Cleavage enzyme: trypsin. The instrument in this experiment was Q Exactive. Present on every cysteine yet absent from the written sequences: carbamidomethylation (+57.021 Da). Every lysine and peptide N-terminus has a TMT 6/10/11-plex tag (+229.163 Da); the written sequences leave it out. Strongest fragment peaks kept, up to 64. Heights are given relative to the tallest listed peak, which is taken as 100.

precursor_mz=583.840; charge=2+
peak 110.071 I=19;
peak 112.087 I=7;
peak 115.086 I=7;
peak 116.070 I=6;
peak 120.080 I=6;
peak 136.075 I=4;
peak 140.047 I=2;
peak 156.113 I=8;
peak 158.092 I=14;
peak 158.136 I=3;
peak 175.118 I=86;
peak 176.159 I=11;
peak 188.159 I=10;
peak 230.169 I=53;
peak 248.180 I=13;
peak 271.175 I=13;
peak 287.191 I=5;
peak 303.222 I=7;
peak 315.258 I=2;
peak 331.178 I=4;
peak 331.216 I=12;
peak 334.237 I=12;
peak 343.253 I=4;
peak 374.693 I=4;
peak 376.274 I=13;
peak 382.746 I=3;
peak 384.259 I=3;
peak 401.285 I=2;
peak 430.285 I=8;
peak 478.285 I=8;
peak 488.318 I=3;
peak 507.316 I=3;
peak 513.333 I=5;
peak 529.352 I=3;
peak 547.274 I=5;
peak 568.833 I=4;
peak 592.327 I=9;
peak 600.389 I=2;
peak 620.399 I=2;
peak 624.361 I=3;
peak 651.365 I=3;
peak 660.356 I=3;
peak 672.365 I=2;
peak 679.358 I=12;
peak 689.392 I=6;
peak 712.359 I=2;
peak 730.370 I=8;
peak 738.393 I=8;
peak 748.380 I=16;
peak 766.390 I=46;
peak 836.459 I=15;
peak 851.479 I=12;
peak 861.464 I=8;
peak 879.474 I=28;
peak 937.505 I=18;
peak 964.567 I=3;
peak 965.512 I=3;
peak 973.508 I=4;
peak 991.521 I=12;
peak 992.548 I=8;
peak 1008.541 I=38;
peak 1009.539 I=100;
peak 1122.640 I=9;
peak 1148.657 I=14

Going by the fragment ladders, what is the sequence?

Precursor m/z 583.840 at 2+ works out to 1165.665 Da neutral mass.

The y-ion series, read from the C-terminus, with a start of 19.018 (water plus a proton):
y1 175.118: +156.100 = R
y3 401.285: +226.167 = a gap consistent with L/I + L/I
y4 488.318: +87.033 = S
y6 689.392: +201.074 = a gap that fits N + S (order open)
y7 836.459: +147.067 = F
What is left from the last y ion to MH+: 330.21 = T with the terminal +229.16

b series, read from the N-terminus, beginning at a proton (1.007):
b1 331.216: +330.209 = T with the terminal +229.16
b2 478.285: +147.069 = F
b3 592.327: +114.042 = N
b4 679.358: +87.031 = S
b5 766.390: +87.032 = S
b6 879.474: +113.084 = L/I
Interval from the last b ion to the full peptide (MH+ less H2O): 269.19 = a gap that fits L/I + R (order open)

Between the cleavages of b 879.474 and y 175.118, by the precursor mass: 113.09 = L/I

The match is the peptide TFNSSLLR. Its calculated mass is 1165.666 Da. The ladders do not distinguish L from I.

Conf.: 99%
Ion assignments:
- imm R-NH3, 112.087
- imm F, 120.080
- y(1)-NH3, 158.092
- y(1), 175.118
- tag ion, 230.169
- y(2)-NH3, 271.175
- a(1), 303.222
- b(1), 331.216
- y(3)-NH3, 384.259
- y(3), 401.285
- b(2), 478.285
- y(4), 488.318
- b(3), 592.327
- a(4), 651.365
- y(6)-NH3, 672.365
- b(4), 679.358
- y(6), 689.392
- a(5), 738.393
- b(5)-H2O, 748.380
- b(5), 766.390
- y(7), 836.459
- a(6), 851.479
- b(6)-H2O, 861.464
- b(6), 879.474